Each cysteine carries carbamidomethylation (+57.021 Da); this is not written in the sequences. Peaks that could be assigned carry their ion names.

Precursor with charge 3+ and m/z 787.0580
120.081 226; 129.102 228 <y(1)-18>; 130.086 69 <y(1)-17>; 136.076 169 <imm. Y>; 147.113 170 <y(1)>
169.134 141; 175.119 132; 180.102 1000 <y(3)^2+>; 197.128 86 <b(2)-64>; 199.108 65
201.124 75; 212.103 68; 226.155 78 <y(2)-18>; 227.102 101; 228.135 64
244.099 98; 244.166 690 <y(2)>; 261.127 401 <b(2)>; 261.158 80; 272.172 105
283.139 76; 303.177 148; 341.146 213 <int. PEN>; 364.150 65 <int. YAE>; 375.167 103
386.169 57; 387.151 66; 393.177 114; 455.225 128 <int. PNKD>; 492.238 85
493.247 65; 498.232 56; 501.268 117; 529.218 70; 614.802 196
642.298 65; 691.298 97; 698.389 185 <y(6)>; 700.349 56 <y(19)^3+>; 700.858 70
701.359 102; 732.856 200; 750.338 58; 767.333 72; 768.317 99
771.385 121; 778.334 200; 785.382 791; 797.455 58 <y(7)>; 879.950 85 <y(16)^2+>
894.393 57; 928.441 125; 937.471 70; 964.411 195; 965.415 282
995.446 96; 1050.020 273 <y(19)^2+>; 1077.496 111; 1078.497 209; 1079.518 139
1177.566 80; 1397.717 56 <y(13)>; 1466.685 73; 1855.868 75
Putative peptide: LM[+15.9949]PENPTYAETAVEVPNKDPK (very likely, 90%)
Elemental formula: C103H163N25O36S | Precursor error: +4.6 ppm | Explained intensity: 41% | Bonds covered: 8 of 20 | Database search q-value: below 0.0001 | Protein's organism: Homo sapiens

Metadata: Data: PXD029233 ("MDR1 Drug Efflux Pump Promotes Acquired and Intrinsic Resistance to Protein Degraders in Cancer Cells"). Biological source: Homo sapiens. Experimental condition: strain: SUM159; material: cancer cells; resistance: MZ1-resistant; extract: total proteome. Protease for the digest: trypsin. Fragmentation: HCD.